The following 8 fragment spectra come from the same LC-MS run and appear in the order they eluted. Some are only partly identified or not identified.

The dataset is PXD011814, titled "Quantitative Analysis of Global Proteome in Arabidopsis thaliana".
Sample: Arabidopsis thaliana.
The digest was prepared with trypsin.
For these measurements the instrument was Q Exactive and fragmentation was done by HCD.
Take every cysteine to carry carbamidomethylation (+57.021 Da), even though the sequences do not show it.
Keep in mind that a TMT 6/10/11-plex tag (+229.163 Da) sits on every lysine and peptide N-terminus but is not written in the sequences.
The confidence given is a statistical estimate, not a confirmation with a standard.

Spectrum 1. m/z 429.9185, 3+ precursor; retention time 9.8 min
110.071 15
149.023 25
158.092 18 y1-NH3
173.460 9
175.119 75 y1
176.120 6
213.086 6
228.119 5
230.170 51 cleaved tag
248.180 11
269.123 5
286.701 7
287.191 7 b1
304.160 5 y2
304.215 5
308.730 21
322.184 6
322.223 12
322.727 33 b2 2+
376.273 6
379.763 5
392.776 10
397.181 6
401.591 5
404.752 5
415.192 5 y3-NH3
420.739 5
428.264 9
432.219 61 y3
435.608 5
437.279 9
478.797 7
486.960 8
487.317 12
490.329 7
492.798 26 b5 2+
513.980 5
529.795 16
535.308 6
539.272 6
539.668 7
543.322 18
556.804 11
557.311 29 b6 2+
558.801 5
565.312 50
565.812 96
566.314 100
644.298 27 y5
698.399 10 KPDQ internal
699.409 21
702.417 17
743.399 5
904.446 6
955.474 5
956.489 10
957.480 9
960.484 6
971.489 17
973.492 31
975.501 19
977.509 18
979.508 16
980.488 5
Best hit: GKPDQER
Estimated probability: 0.70

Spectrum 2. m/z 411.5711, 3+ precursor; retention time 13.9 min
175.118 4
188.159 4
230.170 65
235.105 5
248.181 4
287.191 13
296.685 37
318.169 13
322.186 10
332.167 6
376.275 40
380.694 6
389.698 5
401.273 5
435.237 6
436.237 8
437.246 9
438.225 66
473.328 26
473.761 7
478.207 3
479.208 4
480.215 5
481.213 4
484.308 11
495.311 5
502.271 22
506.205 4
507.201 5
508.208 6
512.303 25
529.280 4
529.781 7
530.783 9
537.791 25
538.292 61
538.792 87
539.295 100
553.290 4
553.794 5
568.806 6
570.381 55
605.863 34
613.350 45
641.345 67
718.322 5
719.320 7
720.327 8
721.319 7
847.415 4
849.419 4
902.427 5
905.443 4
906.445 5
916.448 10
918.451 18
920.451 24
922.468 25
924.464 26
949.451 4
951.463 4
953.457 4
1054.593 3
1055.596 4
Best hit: unidentified

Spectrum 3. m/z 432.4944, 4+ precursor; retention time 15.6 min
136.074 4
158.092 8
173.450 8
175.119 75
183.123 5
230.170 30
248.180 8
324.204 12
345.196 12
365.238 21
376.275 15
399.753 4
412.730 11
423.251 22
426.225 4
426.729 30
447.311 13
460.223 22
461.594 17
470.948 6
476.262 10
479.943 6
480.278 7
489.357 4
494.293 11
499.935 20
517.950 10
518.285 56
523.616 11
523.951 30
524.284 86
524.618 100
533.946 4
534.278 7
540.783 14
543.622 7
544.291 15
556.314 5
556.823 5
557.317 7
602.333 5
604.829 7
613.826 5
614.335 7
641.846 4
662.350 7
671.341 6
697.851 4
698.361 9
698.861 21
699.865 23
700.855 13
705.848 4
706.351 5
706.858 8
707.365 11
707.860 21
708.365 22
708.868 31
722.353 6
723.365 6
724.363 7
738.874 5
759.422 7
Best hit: no confident match

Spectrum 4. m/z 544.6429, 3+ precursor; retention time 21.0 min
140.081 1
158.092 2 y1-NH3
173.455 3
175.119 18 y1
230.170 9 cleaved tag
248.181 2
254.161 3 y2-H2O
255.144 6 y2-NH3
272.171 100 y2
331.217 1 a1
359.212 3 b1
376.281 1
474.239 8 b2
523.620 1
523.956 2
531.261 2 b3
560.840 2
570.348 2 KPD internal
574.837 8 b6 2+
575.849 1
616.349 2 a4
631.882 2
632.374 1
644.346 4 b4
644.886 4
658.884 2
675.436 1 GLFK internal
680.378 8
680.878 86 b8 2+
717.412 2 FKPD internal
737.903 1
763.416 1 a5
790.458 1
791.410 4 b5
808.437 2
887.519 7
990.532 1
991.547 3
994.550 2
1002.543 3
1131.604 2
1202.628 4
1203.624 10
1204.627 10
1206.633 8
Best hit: EDGLFKPDPR
Estimated probability: 0.99
Formula: C68[13C]8H120N16[15N]2O21 | Bonds covered: 8 of 9

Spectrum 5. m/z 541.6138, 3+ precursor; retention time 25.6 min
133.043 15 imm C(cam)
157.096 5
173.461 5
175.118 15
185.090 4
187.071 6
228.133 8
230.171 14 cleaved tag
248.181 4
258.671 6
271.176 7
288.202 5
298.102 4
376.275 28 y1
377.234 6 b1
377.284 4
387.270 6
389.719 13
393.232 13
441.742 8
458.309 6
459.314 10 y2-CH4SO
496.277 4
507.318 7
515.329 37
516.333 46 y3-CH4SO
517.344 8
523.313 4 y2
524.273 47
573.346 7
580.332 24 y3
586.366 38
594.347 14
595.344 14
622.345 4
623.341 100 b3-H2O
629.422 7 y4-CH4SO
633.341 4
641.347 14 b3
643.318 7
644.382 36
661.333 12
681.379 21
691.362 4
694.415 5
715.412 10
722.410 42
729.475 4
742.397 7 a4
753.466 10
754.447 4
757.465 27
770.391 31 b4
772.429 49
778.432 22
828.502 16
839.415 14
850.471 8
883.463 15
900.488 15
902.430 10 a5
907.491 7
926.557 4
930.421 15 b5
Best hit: FYTECLGM(ox)K
Estimated probability: 0.80
Probably co-isolated: YMVVQGEAGAVIR, charge 3, m/z 541.30; its peaks: y1 at 175.118, y2 at 288.202, y3 at 387.270, y4 at 458.309, y5 at 515.329, b2 at 524.273, y6 at 586.366, y7 at 715.412, b4 at 722.410, y8 at 772.429, b5 at 850.471, y9 at 900.488, b6 at 907.491

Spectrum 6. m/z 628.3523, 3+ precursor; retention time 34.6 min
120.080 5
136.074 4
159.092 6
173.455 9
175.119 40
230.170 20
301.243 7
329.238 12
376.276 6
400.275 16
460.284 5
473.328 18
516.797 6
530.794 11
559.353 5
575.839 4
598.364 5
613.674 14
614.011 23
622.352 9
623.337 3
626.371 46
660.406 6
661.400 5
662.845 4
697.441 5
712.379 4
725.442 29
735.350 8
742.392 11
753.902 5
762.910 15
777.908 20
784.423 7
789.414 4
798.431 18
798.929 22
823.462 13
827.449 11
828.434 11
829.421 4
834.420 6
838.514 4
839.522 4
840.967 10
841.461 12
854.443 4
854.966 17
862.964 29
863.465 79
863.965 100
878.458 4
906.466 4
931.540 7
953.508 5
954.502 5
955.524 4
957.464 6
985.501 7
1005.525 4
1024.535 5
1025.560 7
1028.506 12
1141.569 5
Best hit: no reliable match

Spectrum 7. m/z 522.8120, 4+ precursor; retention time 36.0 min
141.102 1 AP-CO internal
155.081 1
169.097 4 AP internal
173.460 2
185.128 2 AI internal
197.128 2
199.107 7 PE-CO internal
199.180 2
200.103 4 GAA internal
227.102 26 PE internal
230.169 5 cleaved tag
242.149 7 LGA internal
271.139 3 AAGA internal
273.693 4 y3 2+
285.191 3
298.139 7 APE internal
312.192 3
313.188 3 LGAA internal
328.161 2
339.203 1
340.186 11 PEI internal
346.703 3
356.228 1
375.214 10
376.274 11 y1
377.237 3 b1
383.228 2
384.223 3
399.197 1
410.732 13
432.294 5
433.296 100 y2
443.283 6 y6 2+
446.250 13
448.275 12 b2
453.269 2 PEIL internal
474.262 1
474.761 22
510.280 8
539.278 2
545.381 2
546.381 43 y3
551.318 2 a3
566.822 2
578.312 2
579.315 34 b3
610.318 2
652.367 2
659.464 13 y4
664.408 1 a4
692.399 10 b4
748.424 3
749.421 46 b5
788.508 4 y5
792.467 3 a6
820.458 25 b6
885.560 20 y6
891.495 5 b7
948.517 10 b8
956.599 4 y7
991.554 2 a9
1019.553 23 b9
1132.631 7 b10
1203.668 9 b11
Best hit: FAMLGAAGAIAPEILGK
Estimated probability: 0.99
Formula: C91[13C]8H164N20[15N]2O24S | Bonds covered: 16 of 16

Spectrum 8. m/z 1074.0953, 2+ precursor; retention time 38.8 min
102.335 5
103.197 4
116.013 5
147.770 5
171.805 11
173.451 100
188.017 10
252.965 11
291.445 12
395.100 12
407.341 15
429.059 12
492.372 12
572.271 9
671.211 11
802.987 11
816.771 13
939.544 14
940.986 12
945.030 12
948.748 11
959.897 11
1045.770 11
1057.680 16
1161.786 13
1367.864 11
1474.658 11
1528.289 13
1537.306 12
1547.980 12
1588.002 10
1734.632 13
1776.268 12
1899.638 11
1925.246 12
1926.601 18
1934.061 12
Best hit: unknown